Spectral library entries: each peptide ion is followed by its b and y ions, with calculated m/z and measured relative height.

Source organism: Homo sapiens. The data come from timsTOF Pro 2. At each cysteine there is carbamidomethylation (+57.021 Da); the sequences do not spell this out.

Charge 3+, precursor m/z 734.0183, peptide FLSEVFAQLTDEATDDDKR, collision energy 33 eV
475.215	73	y8²⁺
477.234	100	b4
576.303	57	b5
648.295	71	y5
703.823	76	y12²⁺
812.876	58	y14²⁺
820.380	49	y7
862.410	76	y15²⁺
970.448	48	y17²⁺
1064.449	52	y9
1165.497	65	y10
1278.581	10	y11

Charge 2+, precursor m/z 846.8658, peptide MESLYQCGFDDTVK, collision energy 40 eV
261.090	51	b2
348.122	35	b3
461.206	18	b4
462.256	89	y4
577.283	62	y5
624.270	100	b5
724.351	63	y6
752.328	63	b6
781.373	57	y7
912.359	47	b7
941.403	80	y8
1069.462	51	y9
1232.525	98	y10

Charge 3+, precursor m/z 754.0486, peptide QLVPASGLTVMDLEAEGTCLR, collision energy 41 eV
242.150	32	b2
341.218	22	b3
438.271	25	b4
448.234	25	y3
509.308	31	b5
549.281	24	y4
596.340	15	b6
606.303	100	y5
653.362	65	b7
735.345	58	y6
766.446	45	b8
806.383	28	y7
867.493	41	b9
935.425	25	y8
960.464	39	y18²⁺
966.562	21	b10
1048.509	21	y9
1163.536	20	y10
1294.577	19	y11
1393.645	23	y12

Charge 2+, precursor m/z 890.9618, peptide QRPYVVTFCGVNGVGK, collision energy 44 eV
474.267	65	y5
630.357	70	y7
644.352	74	b5
743.420	100	b6
790.388	85	y8
844.468	52	b7
1038.504	37	y10
1208.588	42	b10
1307.656	93	b11

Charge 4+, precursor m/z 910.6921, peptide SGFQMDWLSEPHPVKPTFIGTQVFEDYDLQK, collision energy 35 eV
420.188	79	b4
529.245	99	y8²⁺
551.228	80	b5
666.255	57	b6
781.373	54	y6
902.444	87	y15²⁺
910.415	36	y7
1057.484	70	y8
1181.493	37	b10
1242.604	100	b22²⁺
1284.611	66	y10
1292.139	77	b23²⁺

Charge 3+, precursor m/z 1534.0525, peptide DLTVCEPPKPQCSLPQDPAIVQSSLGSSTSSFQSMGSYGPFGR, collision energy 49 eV
533.283	73	y5
840.400	78	y8
1058.472	33	y10
1124.043	96	b20²⁺
1381.180	100	b25²⁺
1409.691	58	b26²⁺
1608.711	69	y15
1625.766	66	b14

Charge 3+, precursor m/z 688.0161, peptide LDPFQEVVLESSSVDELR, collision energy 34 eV
417.246	100	y3
446.722	42	y8²⁺
532.273	39	y4
601.298	51	b5
631.341	49	y5
718.373	53	y6
730.341	33	b6
731.375	24	y13²⁺
805.405	41	y7
829.409	23	b7
892.437	34	y8
917.465	12	y16²⁺
928.477	37	b8
1021.480	52	y9
1041.562	23	b9
1134.564	16	y10
1233.632	22	y11

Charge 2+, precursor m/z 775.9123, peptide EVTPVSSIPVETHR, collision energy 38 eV
229.118	55	b2
330.166	16	b3
427.219	26	b4
526.287	47	b5
542.268	26	y4
641.337	25	y5
700.351	35	b7
738.389	100	y6
813.435	26	b8
851.473	21	y7
938.505	41	y8
1025.537	31	y9
1124.606	24	y10
1221.659	42	y11

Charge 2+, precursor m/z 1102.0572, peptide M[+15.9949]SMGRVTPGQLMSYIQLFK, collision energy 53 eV
294.181	62	y2
407.265	90	y3
876.407	54	b8
933.428	100	b9
1029.544	55	y8
1174.571	49	b11
1270.686	96	y10
1327.708	73	y11

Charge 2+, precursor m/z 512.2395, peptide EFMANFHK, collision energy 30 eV
284.172	80	y2
431.240	58	y3
545.283	67	y4
616.320	100	y5
747.361	84	y6
894.429	32	y7